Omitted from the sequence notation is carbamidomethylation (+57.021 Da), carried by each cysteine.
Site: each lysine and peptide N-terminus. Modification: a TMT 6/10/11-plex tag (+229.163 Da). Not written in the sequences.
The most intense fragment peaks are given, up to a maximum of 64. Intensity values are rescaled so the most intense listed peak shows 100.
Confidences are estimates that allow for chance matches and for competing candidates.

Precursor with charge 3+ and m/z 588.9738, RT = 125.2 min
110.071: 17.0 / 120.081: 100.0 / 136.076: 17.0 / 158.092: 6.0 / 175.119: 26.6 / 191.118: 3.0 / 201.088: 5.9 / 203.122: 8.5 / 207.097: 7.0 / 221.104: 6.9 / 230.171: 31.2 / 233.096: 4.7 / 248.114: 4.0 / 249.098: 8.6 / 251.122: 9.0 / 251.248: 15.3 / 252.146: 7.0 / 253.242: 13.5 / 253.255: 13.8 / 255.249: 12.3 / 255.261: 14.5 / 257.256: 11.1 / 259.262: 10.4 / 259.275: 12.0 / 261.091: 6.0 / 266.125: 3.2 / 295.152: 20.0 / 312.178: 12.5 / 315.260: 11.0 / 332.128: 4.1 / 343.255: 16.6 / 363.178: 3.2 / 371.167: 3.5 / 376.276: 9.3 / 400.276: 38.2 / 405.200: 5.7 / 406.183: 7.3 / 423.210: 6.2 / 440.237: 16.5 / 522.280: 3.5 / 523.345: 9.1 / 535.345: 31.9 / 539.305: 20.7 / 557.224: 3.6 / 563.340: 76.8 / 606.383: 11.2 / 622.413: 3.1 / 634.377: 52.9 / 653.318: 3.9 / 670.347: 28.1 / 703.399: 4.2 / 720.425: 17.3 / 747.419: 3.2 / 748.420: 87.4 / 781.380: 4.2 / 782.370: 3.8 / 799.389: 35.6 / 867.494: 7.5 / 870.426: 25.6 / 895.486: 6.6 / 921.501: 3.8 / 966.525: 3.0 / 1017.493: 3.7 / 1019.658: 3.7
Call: LGYANFAEMVQHR (near certain, 99%)
Precursor mass error: +0.9 ppm
Explained intensity: 78%
Protein: Peptidase M3A/M3B catalytic domain-containing protein (MGAL_10B067215, A0A8B6FN77)
Location: 129-141
Taxon: Mytilus galloprovincialis
Order not shown by the fragments: none
What each peak is:
  175.119 y(1) +R
  312.178 y(2) +H
  440.237 y(3) +Q
  539.305 y(4) +V
  670.347 y(5) +M
  799.389 y(6) +E
  870.426 y(7) +A
  1017.493 y(8) +F
  343.255 b(1) +L
  400.276 b(2) +G
  563.340 b(3) +Y
  634.377 b(4) +A
  748.420 b(5) +N
  895.486 b(6) +F
  966.525 b(7) +A
  158.092 y(1)-NH3
  295.152 y(2)-NH3
  423.210 y(3)-NH3
  522.280 y(4)-NH3
  653.318 y(5)-NH3
  781.380 y(6)-H2O
  315.260 a(1)
  535.345 a(3)
  606.383 a(4)
  720.425 a(5)
  867.494 a(6)
  201.088 int. AE
  233.096 int. EM-CO
  261.091 int. EM
  266.125 int. QH
  332.128 int. AEM
  110.071 H immonium
  120.081 F immonium
  136.076 Y immonium
  230.171 whole tag

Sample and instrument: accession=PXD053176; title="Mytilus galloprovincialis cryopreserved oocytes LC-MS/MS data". The sample was sourced from Mytilus galloprovincialis. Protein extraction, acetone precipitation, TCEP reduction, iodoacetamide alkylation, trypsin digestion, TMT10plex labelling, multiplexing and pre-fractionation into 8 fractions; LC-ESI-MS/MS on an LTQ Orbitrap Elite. Experimental condition: material: oocytes; multiplexed conditions: seawater control, DMSO 1.5 M, ethylene glycol 1.5 M, each cryoprotectant with flash freezing or monitored slow freezing; fraction: 6. Proteolysis was carried out with trypsin. Measurements were performed with LTQ Orbitrap Elite as the instrument.